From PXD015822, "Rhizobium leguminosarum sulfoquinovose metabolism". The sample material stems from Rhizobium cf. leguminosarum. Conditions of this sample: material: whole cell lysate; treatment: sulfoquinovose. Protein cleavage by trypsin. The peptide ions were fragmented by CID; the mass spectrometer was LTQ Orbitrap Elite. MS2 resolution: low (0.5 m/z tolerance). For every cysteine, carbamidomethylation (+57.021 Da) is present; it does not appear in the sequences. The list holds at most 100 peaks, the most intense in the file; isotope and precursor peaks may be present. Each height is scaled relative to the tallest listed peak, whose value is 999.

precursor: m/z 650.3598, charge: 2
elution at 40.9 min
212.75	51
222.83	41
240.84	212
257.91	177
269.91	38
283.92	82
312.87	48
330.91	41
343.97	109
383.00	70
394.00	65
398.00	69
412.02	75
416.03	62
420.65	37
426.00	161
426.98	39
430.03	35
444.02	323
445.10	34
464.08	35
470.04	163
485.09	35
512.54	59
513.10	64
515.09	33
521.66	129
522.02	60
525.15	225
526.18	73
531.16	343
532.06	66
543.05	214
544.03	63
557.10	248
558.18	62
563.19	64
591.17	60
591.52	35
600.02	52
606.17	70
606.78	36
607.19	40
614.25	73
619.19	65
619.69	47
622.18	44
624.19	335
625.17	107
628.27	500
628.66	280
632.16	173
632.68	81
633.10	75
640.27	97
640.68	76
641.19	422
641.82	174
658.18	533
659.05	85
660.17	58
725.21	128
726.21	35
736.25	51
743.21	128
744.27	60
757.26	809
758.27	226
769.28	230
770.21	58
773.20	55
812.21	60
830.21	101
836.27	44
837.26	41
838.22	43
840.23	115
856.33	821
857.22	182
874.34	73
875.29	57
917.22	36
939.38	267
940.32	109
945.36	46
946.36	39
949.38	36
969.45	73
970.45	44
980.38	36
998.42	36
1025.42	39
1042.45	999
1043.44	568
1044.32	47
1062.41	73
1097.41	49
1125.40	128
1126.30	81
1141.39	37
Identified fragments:
257.91  b2
343.97  y2-NH3
426.00  b4
426.98  b4 M+1
521.66  y9++
531.16  y4
532.06  y4 M+1
622.18  b6-H2O
640.27  b6
641.19  precursor-H2O++
769.28  b7
770.21  b7 M+1
840.23  b8
874.34  y7
939.38  b9
940.32  b9 M+1
945.36  y8
1025.42  y9-NH3
1042.45  y9
1043.44  y9 M+1
1125.40  b10
1126.30  b10 M+1
Proposed peptide: TRPATLEAVWR
Posterior probability: 99%
Mods: none | Chemical formula: C58H94N18O16 | Error: -3.4 ppm | Intensity explained: 32% | Backbone bonds with an ion: 8 of 10 | Order taken from the database: T1-R2, T5-L6